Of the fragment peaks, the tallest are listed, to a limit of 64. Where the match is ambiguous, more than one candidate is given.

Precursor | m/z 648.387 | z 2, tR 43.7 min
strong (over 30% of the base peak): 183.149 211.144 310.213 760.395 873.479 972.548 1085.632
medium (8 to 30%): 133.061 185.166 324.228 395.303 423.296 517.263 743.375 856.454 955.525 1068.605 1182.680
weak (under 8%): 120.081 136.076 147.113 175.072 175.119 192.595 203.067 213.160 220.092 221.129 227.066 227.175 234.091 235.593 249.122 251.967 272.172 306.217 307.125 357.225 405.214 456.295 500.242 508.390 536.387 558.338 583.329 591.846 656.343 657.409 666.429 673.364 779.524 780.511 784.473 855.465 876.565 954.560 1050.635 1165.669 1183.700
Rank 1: IPLVLSRPLSSN
Chance of being right: 99%
Modifications: none
Calculated mass: 1294.7609 Da
Bonds covered: 11 of 11
From protein: Suppressor of cytokine signaling 3 (SOCS3, O14543)
Protein positions: 174-185
Species: Homo sapiens
Measured neutral mass: 1294.759 Da
Identified fragments:
- y1, 133.061
- internal SS, 175.072
- a2, 183.149
- internal LV-CO, 185.166
- y2-NH3, 203.067
- b2, 211.144
- internal LV, 213.160
- y2, 220.092
- b3-H2O, 306.217
- y3, 307.125
- internal PLV, 310.213
- b3, 324.228
- internal LSR, 357.225
- a4, 395.303
- b4, 423.296
- internal VLSR, 456.295
- y5, 517.263
- y11-NH3++, 583.329
- y11++, 591.846
- internal PLVLSR, 666.429
- y6, 673.364
- y7-NH3, 743.375
- y7, 760.395
- y8-H2O, 855.465
- y8-NH3, 856.454
- y8, 873.479
- b8, 876.565
- y9-NH3, 955.525
- y9, 972.548
- y10-NH3, 1068.605
- y10, 1085.632
- y11, 1182.680

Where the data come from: Organism(s): Homo sapiens. Fragmentation: HCD.